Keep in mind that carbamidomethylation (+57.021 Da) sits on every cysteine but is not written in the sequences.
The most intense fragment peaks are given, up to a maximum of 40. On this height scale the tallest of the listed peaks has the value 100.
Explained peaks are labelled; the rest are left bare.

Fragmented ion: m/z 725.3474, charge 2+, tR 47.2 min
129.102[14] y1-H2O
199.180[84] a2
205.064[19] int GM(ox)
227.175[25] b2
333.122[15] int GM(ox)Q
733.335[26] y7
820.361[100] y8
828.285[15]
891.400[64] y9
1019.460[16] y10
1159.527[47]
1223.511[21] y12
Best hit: ILGM(ox)QASGEDGVEK, good
PTMs: oxidation on M4 | Elemental formula: C59H100N16O24S | Error: -1.0 ppm | Matched intensity: 86% | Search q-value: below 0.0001 | Species: Chlamydomonas reinhardtii | Neutral mass: 1448.680 Da

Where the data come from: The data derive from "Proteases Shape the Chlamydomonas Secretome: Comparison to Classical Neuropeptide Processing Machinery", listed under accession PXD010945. Sample organism: Chlamydomonas reinhardtii. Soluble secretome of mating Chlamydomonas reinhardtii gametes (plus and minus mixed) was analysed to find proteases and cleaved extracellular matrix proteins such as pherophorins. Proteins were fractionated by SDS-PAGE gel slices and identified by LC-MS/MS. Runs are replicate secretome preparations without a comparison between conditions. Conditions of this sample: material: soluble secretome of mating gametes; extract: SDS-PAGE gel slice, tryptic digest. Digestion protease: trypsin. Spectra from Orbitrap Fusion.